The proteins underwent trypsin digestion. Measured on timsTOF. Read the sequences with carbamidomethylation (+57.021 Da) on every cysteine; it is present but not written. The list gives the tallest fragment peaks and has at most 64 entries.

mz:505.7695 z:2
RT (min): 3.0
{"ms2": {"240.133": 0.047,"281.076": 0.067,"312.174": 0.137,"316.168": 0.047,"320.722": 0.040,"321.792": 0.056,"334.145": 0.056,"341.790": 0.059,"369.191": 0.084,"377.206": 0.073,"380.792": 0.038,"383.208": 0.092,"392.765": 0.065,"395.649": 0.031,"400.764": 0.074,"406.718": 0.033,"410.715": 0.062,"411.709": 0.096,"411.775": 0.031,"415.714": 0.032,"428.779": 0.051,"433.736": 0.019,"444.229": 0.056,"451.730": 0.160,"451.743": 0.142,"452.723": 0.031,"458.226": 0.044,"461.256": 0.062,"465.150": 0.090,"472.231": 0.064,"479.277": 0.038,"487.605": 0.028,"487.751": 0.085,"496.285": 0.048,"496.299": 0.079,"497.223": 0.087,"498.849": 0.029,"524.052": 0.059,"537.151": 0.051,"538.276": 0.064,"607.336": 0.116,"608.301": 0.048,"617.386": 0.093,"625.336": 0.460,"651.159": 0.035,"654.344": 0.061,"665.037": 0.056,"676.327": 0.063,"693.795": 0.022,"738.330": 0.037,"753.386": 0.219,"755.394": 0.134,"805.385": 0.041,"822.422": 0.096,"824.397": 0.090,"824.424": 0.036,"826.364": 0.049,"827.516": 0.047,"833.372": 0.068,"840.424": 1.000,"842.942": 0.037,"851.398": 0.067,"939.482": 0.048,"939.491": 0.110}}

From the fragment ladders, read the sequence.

For the precursor at m/z 505.7695 in charge state 2+, the neutral mass is 1009.524 Da.

y series (read from the C-terminus; start 19.018, water plus a proton):
y2 312.174: +293.156 = maybe H + R; order not shown
y3 383.208: +71.034 = A
y4 496.299: +113.091 = L/I
y5 625.336: +129.037 = E
y6 753.386: +128.050 = Q
y7 840.424: +87.038 = S
y8 939.491: +99.067 = V
End of the y ladder to MH+: 71.04 = A

Partial sequence: AVSQELA[293.156 Da]. Mass does not tell L from I, so L stands for either.

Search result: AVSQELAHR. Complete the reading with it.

293.156 Da is HR, whose residues add up to 293.160.
Whole peptide: calculated 1009.530 Da, measured 1009.524.

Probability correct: 0.99
What each peak is: 240.133 b3-H2O+, 312.174 y2+, 377.206 y6++, 383.208 y3+, 411.709 y7-H2O++, 461.256 y8-H2O++, 479.277 y4-NH3+, 496.299 y4+, 497.223 b5-H2O+, 607.336 y5-H2O+, 608.301 y5-NH3+, 625.336 y5+, 753.386 y6+, 822.422 y7-H2O+, 840.424 y7+, 939.491 y8+